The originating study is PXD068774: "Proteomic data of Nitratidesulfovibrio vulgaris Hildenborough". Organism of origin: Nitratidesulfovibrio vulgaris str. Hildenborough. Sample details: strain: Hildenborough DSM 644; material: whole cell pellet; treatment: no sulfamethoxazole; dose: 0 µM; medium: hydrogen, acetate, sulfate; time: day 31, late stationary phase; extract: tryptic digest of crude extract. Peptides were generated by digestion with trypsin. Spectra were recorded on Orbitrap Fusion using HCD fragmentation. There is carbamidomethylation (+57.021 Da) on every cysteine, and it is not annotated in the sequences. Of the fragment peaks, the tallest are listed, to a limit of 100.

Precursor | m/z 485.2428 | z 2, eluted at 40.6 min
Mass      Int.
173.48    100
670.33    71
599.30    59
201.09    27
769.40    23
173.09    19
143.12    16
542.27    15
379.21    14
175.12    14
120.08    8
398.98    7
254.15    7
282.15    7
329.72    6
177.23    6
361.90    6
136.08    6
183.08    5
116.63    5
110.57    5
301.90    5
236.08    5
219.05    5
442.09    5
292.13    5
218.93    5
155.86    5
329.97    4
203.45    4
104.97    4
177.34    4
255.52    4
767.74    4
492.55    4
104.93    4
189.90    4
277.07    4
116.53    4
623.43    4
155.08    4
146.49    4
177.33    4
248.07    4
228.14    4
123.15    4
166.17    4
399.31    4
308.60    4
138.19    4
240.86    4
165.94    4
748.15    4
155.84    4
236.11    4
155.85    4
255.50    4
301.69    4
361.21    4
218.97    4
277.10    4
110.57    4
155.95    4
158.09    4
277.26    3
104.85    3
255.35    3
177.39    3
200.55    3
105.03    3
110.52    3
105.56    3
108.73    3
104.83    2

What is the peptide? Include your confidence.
{"EAVAGYFGR": 0.99}

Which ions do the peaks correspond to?
175.12 is y(1), 379.21 is y(3), 542.27 is y(4), 599.30 is y(5), 670.33 is y(6), 769.40 is y(7), 201.09 is b(2), 158.09 is y(1)-17, 183.08 is b(2)-18, 282.15 is b(3)-18, 173.09 is a(2), 228.14 is internal-VAG, 292.13 is internal-AGY, 120.08 is immonium F, 136.08 is immonium Y

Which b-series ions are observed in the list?
b2.

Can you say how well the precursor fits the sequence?
The theoretical m/z is 485.2431, which gives an error of -0.5 ppm.